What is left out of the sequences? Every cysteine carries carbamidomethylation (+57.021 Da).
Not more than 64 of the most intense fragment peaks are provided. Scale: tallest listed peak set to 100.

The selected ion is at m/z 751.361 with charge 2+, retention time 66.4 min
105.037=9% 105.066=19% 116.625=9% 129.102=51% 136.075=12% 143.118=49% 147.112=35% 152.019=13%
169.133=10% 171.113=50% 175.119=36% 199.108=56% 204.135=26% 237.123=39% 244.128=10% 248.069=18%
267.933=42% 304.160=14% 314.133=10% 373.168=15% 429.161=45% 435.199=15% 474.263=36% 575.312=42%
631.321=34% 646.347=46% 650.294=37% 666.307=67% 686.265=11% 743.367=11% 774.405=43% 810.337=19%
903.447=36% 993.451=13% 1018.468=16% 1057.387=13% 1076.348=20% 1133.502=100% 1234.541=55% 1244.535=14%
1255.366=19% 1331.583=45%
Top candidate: GIPTDDEQATGLER (prob. 99%)
Formula: C61H100N18O26
Theoretical neutral mass: 1500.7056 Da
Cleavages seen: 11 of 13
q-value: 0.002
Order not fixed by the main ion series: G1-I2, G11-L12
Ion assignments: a2 (143.118), b2 (171.113), y1 (175.119), int PT (199.108), y2 (304.160), int PTD (314.133), int PTDD (429.161), y4 (474.263), y5 (575.312), y6 (646.347), y12^2 (666.307), y7 (774.405), y8 (903.447), y9 (1018.468), y10 (1133.502), y11 (1234.541), y12 (1331.583)

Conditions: Organisms in this study: Macaca mulatta and Rattus norvegicus. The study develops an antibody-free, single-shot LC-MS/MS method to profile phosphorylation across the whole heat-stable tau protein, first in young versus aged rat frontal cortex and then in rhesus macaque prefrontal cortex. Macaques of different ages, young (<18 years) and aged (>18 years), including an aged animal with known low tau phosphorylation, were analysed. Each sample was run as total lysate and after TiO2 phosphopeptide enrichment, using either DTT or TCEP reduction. Proteins were proteolysed with trypsin. Recorded on Q Exactive.